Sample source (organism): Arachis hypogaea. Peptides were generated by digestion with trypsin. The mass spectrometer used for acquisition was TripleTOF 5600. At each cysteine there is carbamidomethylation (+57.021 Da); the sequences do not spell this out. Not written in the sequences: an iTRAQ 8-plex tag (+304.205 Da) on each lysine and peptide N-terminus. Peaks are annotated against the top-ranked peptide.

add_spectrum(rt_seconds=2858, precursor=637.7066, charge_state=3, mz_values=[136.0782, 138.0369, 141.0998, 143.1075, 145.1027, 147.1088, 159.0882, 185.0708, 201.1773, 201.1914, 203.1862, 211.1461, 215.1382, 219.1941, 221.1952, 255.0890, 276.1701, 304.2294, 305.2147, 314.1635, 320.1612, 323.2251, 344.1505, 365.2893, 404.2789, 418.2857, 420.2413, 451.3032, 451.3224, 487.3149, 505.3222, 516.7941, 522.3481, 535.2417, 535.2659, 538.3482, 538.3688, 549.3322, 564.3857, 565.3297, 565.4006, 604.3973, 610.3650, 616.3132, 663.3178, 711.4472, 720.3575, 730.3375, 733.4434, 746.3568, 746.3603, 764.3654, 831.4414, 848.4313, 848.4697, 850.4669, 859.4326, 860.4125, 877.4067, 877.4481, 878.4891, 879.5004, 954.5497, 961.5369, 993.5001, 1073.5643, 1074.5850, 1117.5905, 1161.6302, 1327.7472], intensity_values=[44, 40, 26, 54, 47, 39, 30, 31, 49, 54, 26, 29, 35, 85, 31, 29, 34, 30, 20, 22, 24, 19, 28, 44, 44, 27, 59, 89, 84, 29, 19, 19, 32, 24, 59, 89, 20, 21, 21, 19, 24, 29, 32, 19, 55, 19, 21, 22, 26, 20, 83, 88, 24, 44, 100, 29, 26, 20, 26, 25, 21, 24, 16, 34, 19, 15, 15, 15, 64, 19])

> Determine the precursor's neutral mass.
Mass (neutral) 1910.098 Da, computed as (m/z − 1.00728) × 3.

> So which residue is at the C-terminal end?
K (lysine).

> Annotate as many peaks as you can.
451.3224 -> y1 +K | 538.3482 -> y2 +S | 404.2789 -> b1 +V | 505.3222 -> b2 +T | 604.3973 -> b3 +V | 733.4434 -> b4 +E | 848.4697 -> b5 +D | 961.5369 -> b6 +I | 1161.6302 -> b8 +AE | 487.3149 -> b2-H2O | 305.2147 -> whole tag

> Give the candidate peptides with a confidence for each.
VTVEDIAEIVSK
ID confidence: 99%

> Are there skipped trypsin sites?
There are none.